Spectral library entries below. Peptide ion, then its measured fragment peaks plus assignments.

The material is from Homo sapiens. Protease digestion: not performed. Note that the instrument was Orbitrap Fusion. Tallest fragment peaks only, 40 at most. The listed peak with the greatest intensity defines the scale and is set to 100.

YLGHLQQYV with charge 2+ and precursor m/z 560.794
MZ = 84.044; rel = 3; label = immonium Q-NH3
MZ = 86.096; rel = 6; label = immonium L/I
MZ = 101.071; rel = 3; label = immonium Q
MZ = 110.071; rel = 4; label = immonium H
MZ = 118.086; rel = 4; label = y1
MZ = 119.049; rel = 1
MZ = 120.081; rel = 3
MZ = 136.076; rel = 31; label = immonium Y
MZ = 167.093; rel = 2; label = int. GH-CO
MZ = 195.088; rel = 3; label = int. GH
MZ = 233.164; rel = 2
MZ = 247.108; rel = 1
MZ = 249.160; rel = 4; label = a2
MZ = 261.160; rel = 1
MZ = 277.155; rel = 1; label = b2
MZ = 281.149; rel = 7; label = y2
MZ = 308.171; rel = 4; label = int. LGH
MZ = 436.230; rel = 1; label = int. GHLQ
MZ = 443.240; rel = 3; label = a4
MZ = 471.234; rel = 4; label = b4
MZ = 493.741; rel = 3; label = b8-NH3++
MZ = 549.315; rel = 2
MZ = 551.790; rel = 2; label = precursor-H2O++
MZ = 556.324; rel = 3; label = a5
MZ = 564.288; rel = 2
MZ = 584.319; rel = 5; label = b5
MZ = 712.377; rel = 10; label = b6
MZ = 727.351; rel = 2
MZ = 729.400; rel = 4
MZ = 812.442; rel = 2; label = a7
MZ = 823.409; rel = 4; label = b7-NH3
MZ = 840.434; rel = 25; label = b7
MZ = 844.430; rel = 3; label = y7
MZ = 860.458; rel = 1
MZ = 958.494; rel = 5
MZ = 975.502; rel = 11; label = a8
MZ = 1003.498; rel = 27; label = b8
MZ = 1074.575; rel = 2
MZ = 1103.553; rel = 7
MZ = 1120.579; rel = 100; label = precursor
ID confidence: high

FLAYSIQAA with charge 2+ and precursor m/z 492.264
MZ = 84.044; rel = 21; label = immonium Q-NH3
MZ = 86.096; rel = 71; label = immonium L/I
MZ = 90.055; rel = 19; label = y1
MZ = 101.071; rel = 23; label = immonium Q
MZ = 118.086; rel = 13
MZ = 120.081; rel = 34; label = immonium F
MZ = 132.102; rel = 8
MZ = 136.076; rel = 38; label = immonium Y
MZ = 143.118; rel = 33
MZ = 161.092; rel = 51; label = y2
MZ = 171.113; rel = 18
MZ = 173.128; rel = 28; label = int. SI-CO
MZ = 201.123; rel = 12; label = int. SI
MZ = 233.165; rel = 35; label = a2
MZ = 261.160; rel = 33; label = b2
MZ = 271.140; rel = 9; label = y3-H2O
MZ = 289.151; rel = 12; label = y3
MZ = 304.129; rel = 11
MZ = 332.197; rel = 21; label = b3
MZ = 401.219; rel = 8
MZ = 495.260; rel = 12; label = b4
MZ = 514.303; rel = 18
MZ = 564.283; rel = 15; label = b5-H2O
MZ = 582.293; rel = 16; label = b5
MZ = 585.265; rel = 27
MZ = 659.356; rel = 13
MZ = 677.366; rel = 15; label = b6-H2O
MZ = 689.322; rel = 9
MZ = 695.376; rel = 19; label = b6
MZ = 698.348; rel = 72
MZ = 702.394; rel = 8
MZ = 723.368; rel = 9; label = y7
MZ = 782.424; rel = 19
MZ = 805.424; rel = 14; label = b7-H2O
MZ = 813.374; rel = 69
MZ = 823.434; rel = 100; label = b7
MZ = 852.384; rel = 20
MZ = 894.471; rel = 64; label = b8
MZ = 983.376; rel = 17
MZ = 983.476; rel = 82
ID confidence: high

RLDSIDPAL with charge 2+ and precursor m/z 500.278
MZ = 86.096; rel = 19; label = immonium L/I
MZ = 118.086; rel = 1
MZ = 129.102; rel = 2
MZ = 131.070; rel = 2
MZ = 132.102; rel = 12; label = y1
MZ = 141.102; rel = 3; label = int. PA-CO
MZ = 143.118; rel = 1
MZ = 169.097; rel = 5; label = int. PA
MZ = 173.484; rel = 2
MZ = 203.139; rel = 2; label = y2
MZ = 225.171; rel = 2
MZ = 300.192; rel = 15; label = y3
MZ = 368.192; rel = 1; label = b3-NH3
MZ = 385.219; rel = 6; label = b3
MZ = 387.237; rel = 2
MZ = 415.219; rel = 3; label = y4
MZ = 454.241; rel = 1; label = b4-H2O
MZ = 465.233; rel = 3
MZ = 472.251; rel = 7; label = b4
MZ = 483.243; rel = 1
MZ = 557.341; rel = 4; label = a5
MZ = 567.325; rel = 1; label = b5-H2O
MZ = 583.382; rel = 1
MZ = 585.336; rel = 11; label = b5
MZ = 602.362; rel = 1
MZ = 603.327; rel = 2
MZ = 627.361; rel = 2
MZ = 628.375; rel = 8
MZ = 682.352; rel = 2; label = b6-H2O
MZ = 683.339; rel = 5; label = b6-NH3
MZ = 700.362; rel = 100; label = b6
MZ = 713.438; rel = 1
MZ = 740.431; rel = 1
MZ = 797.414; rel = 25; label = b7
MZ = 824.490; rel = 4
MZ = 840.458; rel = 8; label = a8
MZ = 868.453; rel = 64; label = b8
MZ = 881.510; rel = 2
MZ = 981.537; rel = 7
MZ = 999.548; rel = 22; label = precursor
ID confidence: high